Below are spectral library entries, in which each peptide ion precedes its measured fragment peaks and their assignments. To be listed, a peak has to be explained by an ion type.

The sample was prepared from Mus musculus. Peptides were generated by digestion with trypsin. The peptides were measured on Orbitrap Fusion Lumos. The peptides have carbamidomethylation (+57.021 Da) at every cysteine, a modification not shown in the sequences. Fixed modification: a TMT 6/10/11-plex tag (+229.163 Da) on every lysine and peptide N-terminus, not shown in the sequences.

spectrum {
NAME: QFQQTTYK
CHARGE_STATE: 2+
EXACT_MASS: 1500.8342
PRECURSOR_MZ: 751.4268
                   MZ    Relative intensity                 label
-----------------------------------------------------------------
             120.0810                     4                 imm F
             136.0760                     4                 imm Y
             230.1707                   100           cleaved tag
             276.1349                     6                int FQ
             330.2346                    20                   a1+
             358.2297                    48                   b1+
             376.2767                    26                   y1+
             404.1947                     2               int FQQ
             477.3029                    10                   a2+
             505.2985                    21                   b2+
             539.3401                    18                   y2+
             605.3625                     5                   a3+
             633.3572                    22                   b3+
             640.3882                    18                   y3+
             733.4195                     6                   a4+
             741.4355                    21                   y4+
             742.9188                     3       precursor-NH3++
             761.4164                    15                   b4+
             834.4690                     6                   a5+
             844.4523                     2               b5-H2O+
             852.4696                     6               y5-NH3+
             862.4644                     8                   b5+
             869.4928                     8                   y5+
             935.5139                     3                   a6+
             945.5015                     6               b6-H2O+
             946.4810                     2               b6-NH3+
             963.5119                     9                   b6+
             997.5541                     6                   y6+
            1108.5653                     3               b7-H2O+
            1126.5724                     3                   b7+
            1144.6140                     6                   y7+
}
Estimated probability: 0.99

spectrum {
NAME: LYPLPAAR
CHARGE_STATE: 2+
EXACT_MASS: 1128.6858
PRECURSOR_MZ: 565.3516
                   MZ    Relative intensity                 label
-----------------------------------------------------------------
             136.0761                    12                 imm Y
             158.0929                     7               y1-NH3+
             175.1194                    34                   y1+
             229.1301                     6               y2-NH3+
             230.1708                   100           cleaved tag
             240.1348                     6               int PAA
             246.1566                     2                   y2+
             300.1675                     2               y3-NH3+
             315.2603                    18                   a1+
             343.2552                    29                   b1+
             397.2204                    19               y4-NH3+
             414.2474                     9                   y4+
             478.3239                     7                   a2+
             506.3188                    37                   b2+
             527.3310                     3                   y5+
             603.3719                     6                   b3+
             607.3580                     3               y6-NH3+
             624.3842                    24                   y6+
             688.4607                     8                   a4+
             716.4557                    23                   b4+
             770.4194                     2               y7-NH3+
             787.4473                    14                   y7+
             856.5504                     2                   a6+
             884.5463                     3                   b6+
}
Estimated probability: 0.99

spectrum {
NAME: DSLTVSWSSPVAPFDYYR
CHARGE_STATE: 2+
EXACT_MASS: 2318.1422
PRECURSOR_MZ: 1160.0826
                   MZ    Relative intensity                 label
-----------------------------------------------------------------
             120.0811                    16                 imm F
             136.0760                    24                 imm Y
             159.0918                    19                 imm W
             175.1192                    42                   y1+
             230.1706                    85           cleaved tag
             345.1974                    65                   b1+
             360.1555                    36               int PFD
             404.2337                    19                   a2+
             432.2296                    53                   b2+
             501.2462                   100                   y3+
             517.3198                    34                   a3+
             545.3133                    38                   b3+
             618.3706                    24                   a4+
             628.3508                    25               b4-H2O+
             646.3621                    52                   b4+
             814.4507                    26               b6-H2O+
             832.4619                    20                   b6+
             860.4019                    18                   y6+
            1105.5703                    15                   b8+
}
Estimated probability: 0.99

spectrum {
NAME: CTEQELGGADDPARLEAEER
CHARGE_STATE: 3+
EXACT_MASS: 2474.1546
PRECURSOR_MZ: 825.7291
                   MZ    Relative intensity                 label
-----------------------------------------------------------------
             158.0925                    11               y1-NH3+
             175.1191                    32                   y1+
             230.1704                    27           cleaved tag
             231.0979                     5                int TE
             304.1619                    43                   y2+
             362.2065                    12                   a1+
             390.2013                    13                   b1+
             491.2484                    11                   b2+
             504.2430                     8                   y4+
             535.7835                   100                  y9++
             593.2958                     9                 y10++
             620.2918                    25                   b3+
             638.3633                     9            int PARLEA
             720.3568                     6                   a4+
             746.3684                    13                   y6+
             748.3501                    15                   b4+
             849.3947                    11                   a5+
             877.3922                    34                   b5+
             990.4805                     8                   b6+
            1047.4957                     7                   b7+
            1053.5267                    13               y9-NH3+
            1405.6080                    15                  b11+
}
Estimated probability: 0.99

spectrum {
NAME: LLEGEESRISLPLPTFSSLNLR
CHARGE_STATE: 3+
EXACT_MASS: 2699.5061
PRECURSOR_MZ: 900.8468
                   MZ    Relative intensity                 label
-----------------------------------------------------------------
             120.0809                    21                 imm F
             158.0927                    17               y1-NH3+
             171.1131                    15             int PT-CO
             173.1287                     8             int IS-CO
             175.1192                    59                   y1+
             181.0975                    14            int PT-H2O
             183.1494                    17             int LP-CO
             199.1079                    12                int PT
             200.1396                    12             int LN-CO
             201.1237                     7                int IS
             211.1444                    11                int LP
             228.1346                    10                int LN
             230.1705                   100           cleaved tag
             235.1078                     5                int FS
             271.1770                     8               y2-NH3+
             288.2034                     9                   y2+
             298.1039                     5           int EGE-H2O
             315.2599                    34                   a1+
             316.1139                     5               int EGE
             343.2549                    51                   b1+
             385.2203                    15               y3-NH3+
             402.2465                     8                   y3+
             433.2088                     5              int PTFS
             456.3391                    28                   b2+
             520.2419                     5             int PTFSS
             572.3149                    13                  b8++
             585.3823                    32                   b3+
             642.4034                    13                   b4+
             672.3730                    11                 b10++
             672.8754                    13         b10++ isotope
             689.3947                    10                   y6+
             728.9157                    24                 b11++
             743.4507                     9                   a5+
             771.4465                    38                   b5+
             777.4435                    16                 b12++
             777.9436                    17         b12++ isotope
             833.9845                    18                 b13++
             836.4626                    11                   y7+
             937.5116                    13                   y8+
             965.5417                     5                 y17++
             966.0445                     9         y17++ isotope
             987.5186                     6                   b7+
            1016.5515                     5               y9-H2O+
            1034.5641                    52                   y9+
            1058.5743                    13                 y19++
            1059.0762                    21         y19++ isotope
            1126.5964                    21               b8-NH3+
            1147.6501                    10                  y10+
            1226.6859                     6              y11-H2O+
            1244.7018                    56                  y11+
            1326.7135                     8              b10-NH3+
            1357.7842                     8                  y12+
            1444.8149                    10                  y13+
            1445.8252                    14          y13+ isotope
            1557.9059                     9                  y14+
            1558.9044                    14          y14+ isotope
}
Estimated probability: 0.99